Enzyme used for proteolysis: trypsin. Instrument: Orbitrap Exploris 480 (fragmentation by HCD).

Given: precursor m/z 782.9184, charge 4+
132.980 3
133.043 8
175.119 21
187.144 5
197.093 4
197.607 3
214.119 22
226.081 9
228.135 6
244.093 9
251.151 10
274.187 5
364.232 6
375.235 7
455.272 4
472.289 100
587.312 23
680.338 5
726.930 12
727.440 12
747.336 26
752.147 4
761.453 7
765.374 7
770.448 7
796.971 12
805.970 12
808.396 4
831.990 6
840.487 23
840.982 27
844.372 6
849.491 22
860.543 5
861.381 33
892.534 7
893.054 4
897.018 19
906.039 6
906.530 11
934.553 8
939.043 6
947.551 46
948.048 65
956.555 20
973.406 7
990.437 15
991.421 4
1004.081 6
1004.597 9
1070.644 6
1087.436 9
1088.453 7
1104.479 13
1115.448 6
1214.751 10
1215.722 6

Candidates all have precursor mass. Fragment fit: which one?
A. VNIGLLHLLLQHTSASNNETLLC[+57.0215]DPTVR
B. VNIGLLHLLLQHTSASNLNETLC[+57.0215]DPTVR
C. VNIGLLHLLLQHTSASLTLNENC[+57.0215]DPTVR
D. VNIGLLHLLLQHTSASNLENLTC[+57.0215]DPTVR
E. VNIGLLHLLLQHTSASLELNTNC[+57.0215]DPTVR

C. Ion matches (b and y): 13 for A, 13 for B, 18 for C, 13 for D and 15 for E.

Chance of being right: 0.99
Peaks accounted for:
C(cam) immonium 133.043
y1 175.119
b2-NH3 197.093
b2 214.119
internal-NE-H2O 226.081
y4-NH3^2 228.135
internal-NE 244.093
internal-LH 251.151
y2 274.187
internal-LLH 364.232
y3 375.235
y4 472.289
y5 587.312
b13^2 726.930
y6 747.336
b14-H2O^2 761.453
b14^2 770.448
b15-H2O^2 796.971
b15^2 805.970
b16-H2O^2 840.487
b16-NH3^2 840.982
y7-NH3 844.372
b16^2 849.491
b8 860.543
y7 861.381
b17-H2O^2 897.018
b17^2 906.039
b18-H2O^2 947.551
b18-NH3^2 948.048
b18^2 956.555
y8-NH3 973.406
y8 990.437
b19-H2O^2 1004.081
b19-NH3^2 1004.597
y9-NH3 1087.436
y9 1104.479
b11 1214.751